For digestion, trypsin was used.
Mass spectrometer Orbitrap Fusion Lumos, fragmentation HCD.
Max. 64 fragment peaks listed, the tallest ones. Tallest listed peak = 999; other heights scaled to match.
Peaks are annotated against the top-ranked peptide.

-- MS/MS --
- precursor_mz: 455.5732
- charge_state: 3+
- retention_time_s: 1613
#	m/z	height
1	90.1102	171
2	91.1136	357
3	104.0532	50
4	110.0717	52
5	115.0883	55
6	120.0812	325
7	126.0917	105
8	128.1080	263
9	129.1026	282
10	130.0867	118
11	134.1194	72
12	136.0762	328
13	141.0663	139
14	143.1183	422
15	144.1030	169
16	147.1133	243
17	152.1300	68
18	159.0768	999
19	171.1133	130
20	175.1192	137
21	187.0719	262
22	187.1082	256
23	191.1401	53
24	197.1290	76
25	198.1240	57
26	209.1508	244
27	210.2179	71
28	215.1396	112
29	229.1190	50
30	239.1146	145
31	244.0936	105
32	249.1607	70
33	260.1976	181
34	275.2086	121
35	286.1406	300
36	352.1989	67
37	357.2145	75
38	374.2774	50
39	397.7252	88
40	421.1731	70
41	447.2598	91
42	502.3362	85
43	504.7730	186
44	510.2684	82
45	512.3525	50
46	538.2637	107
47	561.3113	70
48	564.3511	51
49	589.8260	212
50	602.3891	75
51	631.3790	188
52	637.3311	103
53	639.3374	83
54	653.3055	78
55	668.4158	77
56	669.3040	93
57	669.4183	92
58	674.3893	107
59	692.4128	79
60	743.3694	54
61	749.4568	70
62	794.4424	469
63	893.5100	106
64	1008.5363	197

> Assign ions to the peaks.
| m/z | ion |
|---|---|
| 147.1133 | y1 |
| 275.2086 | y2 |
| 374.2774 | y3 |
| 502.3362 | y4 |
| 631.3790 | y5 |
| 794.4424 | y6 |
| 397.7252 | y6++ |
| 893.5100 | y7 |
| 447.2598 | y7++ |
| 1008.5363 | y8 |
| 504.7730 | y8++ |
| 561.3113 | y9++ |
| 589.8260 | y10++ |
| 187.0719 | b2 |
| 244.0936 | b3 |
| 129.1026 | y1-H2O |
| 130.0867 | y1-NH3 |
| 159.0768 | a2 |
| 143.1183 | internal GL-CO |
| 171.1133 | internal GL |
| 229.1190 | internal LD |
| 286.1406 | internal GLD |
| 421.1731 | internal YEQ |
| 136.0762 | imm. Y |

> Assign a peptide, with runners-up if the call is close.
DAGLDVYEQVKK
Posterior probability: 99%